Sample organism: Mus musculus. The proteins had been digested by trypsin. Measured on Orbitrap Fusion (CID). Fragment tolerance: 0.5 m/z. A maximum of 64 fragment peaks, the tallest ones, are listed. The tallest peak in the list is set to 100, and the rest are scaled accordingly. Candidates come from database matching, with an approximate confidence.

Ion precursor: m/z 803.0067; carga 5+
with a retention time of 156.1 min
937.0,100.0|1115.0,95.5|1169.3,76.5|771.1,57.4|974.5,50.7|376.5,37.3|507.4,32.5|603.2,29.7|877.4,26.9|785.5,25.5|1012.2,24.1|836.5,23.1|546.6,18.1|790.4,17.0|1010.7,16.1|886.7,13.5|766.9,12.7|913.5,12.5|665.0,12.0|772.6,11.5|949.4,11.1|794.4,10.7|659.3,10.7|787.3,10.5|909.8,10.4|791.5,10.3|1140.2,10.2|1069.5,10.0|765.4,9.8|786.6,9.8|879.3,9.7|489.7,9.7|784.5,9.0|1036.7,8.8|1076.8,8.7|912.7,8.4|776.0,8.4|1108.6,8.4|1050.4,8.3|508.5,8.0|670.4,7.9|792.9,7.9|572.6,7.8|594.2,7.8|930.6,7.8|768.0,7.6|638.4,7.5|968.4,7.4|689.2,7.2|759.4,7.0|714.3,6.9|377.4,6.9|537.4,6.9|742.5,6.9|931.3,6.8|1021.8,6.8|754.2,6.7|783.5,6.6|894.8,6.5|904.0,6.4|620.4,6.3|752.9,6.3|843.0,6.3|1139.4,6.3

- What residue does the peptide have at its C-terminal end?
  The residue is lysine (K).

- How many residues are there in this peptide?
  28 residues.

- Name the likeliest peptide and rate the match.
  M(+15.99)ADK(+229.16)DGDLIATK(+229.16)EEFTAFLHPEEYDYMK(+229.16), 99%

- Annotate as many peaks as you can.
  - 376.5: y1
- 377.4: y1 isotope
- 489.7: b7++
- 507.4: y2
- 508.5: y2 isotope
- 546.6: b8++
- 603.2: b9++
- 638.4: b10++
- 665.0: b14+++
- 670.4: y3
- 689.2: b11++
- 771.1: b17+++
- 785.5: y4
- 786.6: y4 isotope
- 886.7: y12++
- 974.5: y20+++
- 1010.7: y14++
- 1012.2: y21+++
- 1050.4: y22+++
- 1069.5: y23+++
- 1115.0: b25+++
- 1169.3: b26+++

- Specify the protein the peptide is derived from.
  Calumenin (Calu, O35887), residues 162 to 189.

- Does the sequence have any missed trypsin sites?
  The chain stayed uncut after K4 and K12, which makes 2.